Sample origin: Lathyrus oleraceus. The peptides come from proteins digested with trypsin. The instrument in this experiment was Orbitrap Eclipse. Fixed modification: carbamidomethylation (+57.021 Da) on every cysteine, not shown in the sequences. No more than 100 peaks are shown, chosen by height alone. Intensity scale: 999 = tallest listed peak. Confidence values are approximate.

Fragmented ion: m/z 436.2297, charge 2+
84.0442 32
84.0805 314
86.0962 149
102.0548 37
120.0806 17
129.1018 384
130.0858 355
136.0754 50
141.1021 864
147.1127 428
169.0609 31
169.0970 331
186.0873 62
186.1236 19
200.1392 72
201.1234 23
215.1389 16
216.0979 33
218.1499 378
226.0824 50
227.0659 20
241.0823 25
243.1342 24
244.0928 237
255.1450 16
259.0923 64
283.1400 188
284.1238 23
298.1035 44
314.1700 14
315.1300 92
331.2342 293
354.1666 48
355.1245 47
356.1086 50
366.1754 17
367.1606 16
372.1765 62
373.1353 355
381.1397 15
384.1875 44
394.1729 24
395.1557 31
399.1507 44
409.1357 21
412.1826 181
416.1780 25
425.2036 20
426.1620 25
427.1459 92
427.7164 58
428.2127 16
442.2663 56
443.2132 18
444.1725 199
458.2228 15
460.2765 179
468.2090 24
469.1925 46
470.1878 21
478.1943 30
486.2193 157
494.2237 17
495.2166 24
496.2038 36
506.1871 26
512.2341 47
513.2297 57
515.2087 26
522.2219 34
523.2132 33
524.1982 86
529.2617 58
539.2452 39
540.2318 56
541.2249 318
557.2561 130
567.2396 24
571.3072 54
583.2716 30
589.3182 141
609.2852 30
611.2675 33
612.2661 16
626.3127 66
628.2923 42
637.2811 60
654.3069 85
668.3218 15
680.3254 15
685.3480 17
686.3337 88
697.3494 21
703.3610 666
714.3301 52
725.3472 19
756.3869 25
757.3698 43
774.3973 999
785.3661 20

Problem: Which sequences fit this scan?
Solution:
* PANEELAK (0.99)

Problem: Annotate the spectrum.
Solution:
* 774.3973 = y7+
* 141.1021 = a2+
* 703.3610 = y6+
* 147.1127 = y1+
* 129.1018 = y1-H2O+
* 218.1499 = y2+
* 373.1353 = internal-NEE
* 130.0858 = y1-NH3+
* 169.0970 = b2+
* 541.2249 = b5+
* 84.0805 = immonium K-NH3
* 331.2342 = y3+
* 244.0928 = internal-NE
* 444.1725 = internal-ANEE
* 283.1400 = b3+
* 412.1826 = b4+
* 460.2765 = y4+
* 486.2193 = internal-NEEL
* 86.0962 = immonium L/I
* 589.3182 = y5+
* 315.1300 = internal-ANE
* 686.3337 = y6-NH3+
* 524.1982 = b5-NH3+
* 654.3069 = b6+
* 200.1392 = y2-H2O+
* 626.3127 = a6+
* 259.0923 = internal-EE
* 186.0873 = internal-AN
* 372.1765 = internal-EEL
* 637.2811 = b6-NH3+
* 427.7164 = precursor-NH3++
* 513.2297 = a5+
* 442.2663 = y4-H2O+
* 571.3072 = y5-H2O+
* 226.0824 = internal-NE-H2O
* 354.1666 = internal-EEL-H2O
* 355.1245 = internal-NEE-H2O
* 384.1875 = a4+
* 757.3698 = y7-NH3+
* 102.0548 = immonium E
* 523.2132 = b5-H2O+
* 216.0979 = internal-NE-CO
* 84.0442 = immonium E-H2O
* 395.1557 = b4-NH3+
* 241.0823 = internal-EE-H2O
* 756.3869 = y7-H2O+
* 394.1729 = b4-H2O+
* 243.1342 = internal-EL
* 201.1234 = y2-NH3+
* 697.3494 = a7+
* 725.3472 = b7+
* 443.2132 = internal-EELA
* 685.3480 = y6-H2O+
* 215.1389 = internal-EL-CO
* 255.1450 = a3+
* 314.1700 = internal-ELA